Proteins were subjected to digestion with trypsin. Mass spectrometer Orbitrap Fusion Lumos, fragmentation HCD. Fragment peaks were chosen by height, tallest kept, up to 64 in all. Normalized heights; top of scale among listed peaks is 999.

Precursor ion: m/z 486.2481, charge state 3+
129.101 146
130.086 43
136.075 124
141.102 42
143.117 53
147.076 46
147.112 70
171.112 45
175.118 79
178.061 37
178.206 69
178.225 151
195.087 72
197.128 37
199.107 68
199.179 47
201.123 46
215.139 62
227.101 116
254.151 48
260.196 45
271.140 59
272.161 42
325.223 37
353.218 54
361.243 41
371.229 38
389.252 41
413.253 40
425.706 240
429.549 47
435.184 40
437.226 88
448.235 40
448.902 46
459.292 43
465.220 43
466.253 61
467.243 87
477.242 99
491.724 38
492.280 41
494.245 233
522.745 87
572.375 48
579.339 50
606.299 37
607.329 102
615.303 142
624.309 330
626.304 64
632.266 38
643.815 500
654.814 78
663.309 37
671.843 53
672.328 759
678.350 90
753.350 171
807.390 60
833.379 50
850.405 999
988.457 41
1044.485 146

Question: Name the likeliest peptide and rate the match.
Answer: IGK(gg)GHPEFSTNR
Certainty: very strong, 99%
Other possibilities: n/a

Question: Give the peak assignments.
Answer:
143.117,a2
171.112,b2
175.118,y1
195.087,int GH
199.107,int PE-CO
227.101,int PE
413.253,b3
425.706,y7++
429.549,y10+++
437.226,int K(gg)GH
477.242,y4
494.245,int GK(gg)GH
522.745,y9++
579.339,a5
606.299,y5-H2O
607.329,b5
624.309,y5
643.815,y10++
672.328,y11++
753.350,y6
833.379,y7-NH3
850.405,y7
1044.485,y9